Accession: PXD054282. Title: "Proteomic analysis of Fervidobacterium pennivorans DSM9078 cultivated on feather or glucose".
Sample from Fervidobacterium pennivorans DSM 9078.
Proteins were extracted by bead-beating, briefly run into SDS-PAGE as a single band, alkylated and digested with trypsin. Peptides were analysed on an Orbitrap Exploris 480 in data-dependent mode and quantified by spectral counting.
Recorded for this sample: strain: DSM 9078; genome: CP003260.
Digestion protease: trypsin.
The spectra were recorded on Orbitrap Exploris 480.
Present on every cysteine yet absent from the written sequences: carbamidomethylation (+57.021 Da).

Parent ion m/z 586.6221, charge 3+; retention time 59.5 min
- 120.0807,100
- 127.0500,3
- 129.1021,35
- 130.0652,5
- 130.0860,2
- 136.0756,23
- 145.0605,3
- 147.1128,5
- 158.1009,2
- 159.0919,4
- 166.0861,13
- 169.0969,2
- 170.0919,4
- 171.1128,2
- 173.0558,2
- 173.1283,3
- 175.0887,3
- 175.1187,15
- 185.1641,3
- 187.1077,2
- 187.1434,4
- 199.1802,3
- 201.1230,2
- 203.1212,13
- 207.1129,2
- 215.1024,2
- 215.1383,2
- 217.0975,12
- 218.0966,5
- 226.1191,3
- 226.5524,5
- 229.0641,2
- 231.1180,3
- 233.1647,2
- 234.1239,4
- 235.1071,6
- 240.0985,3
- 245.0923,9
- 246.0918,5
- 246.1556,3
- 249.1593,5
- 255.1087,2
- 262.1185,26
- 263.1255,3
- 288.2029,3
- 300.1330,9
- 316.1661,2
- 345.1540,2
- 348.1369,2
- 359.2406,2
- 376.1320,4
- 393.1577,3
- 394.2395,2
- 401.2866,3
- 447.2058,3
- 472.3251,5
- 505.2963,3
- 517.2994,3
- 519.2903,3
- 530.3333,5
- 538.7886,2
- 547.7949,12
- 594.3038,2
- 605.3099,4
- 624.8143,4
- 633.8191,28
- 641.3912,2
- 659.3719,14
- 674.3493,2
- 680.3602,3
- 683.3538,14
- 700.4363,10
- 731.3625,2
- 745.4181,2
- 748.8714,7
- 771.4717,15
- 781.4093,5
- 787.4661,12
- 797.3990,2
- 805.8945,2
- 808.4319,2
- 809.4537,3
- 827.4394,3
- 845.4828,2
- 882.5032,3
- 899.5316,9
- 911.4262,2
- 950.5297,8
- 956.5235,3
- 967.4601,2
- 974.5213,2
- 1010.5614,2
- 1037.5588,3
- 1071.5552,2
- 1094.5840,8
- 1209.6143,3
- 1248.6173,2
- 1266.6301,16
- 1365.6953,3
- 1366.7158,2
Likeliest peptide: FNMVGDGSYKEELIR 0.99
Elemental formula: C77H120N20O25S | Precursor mass error: -0.5 ppm | From protein: Glycosyltransferase (Ferpe_0103, H9U9S2) | Precursor neutral mass: 1756.844 Da | Stretches of unproven order: none
Identified fragments: 120.0807 = imm(F) | 633.8191 = y11++ | 262.1185 = b2 | 136.0756 = imm(Y) | 1266.6301 = y11 | 175.1187 = y1 | 683.3538 = y12++ | 659.3719 = y5 | 203.1212 = internal-MV-CO | 787.4661 = y6 | 547.7949 = y9++ | 245.0923 = b2-NH3 | 950.5297 = y7 | 1094.5840 = y9 | 748.8714 = y13++ | 530.3333 = y4 | 246.0918 = internal-NM | 218.0966 = internal-NM-CO | 605.3099 = y10++ | 376.1320 = b3-NH3 | 234.1239 = a2 | 624.8143 = y11-H2O++ | 401.2866 = y3 | 1037.5588 = y8 | 288.2029 = y2 | 1209.6143 = y10 | 1365.6953 = y12 | 393.1577 = b3 | 231.1180 = internal-MV | 145.0605 = internal-GS | 127.0500 = internal-GS-H2O | 394.2395 = y6++ | 805.8945 = y14++ | 674.3493 = y12-H2O++ | 1248.6173 = y11-H2O | 173.0558 = internal-GD | 538.7886 = y9-H2O++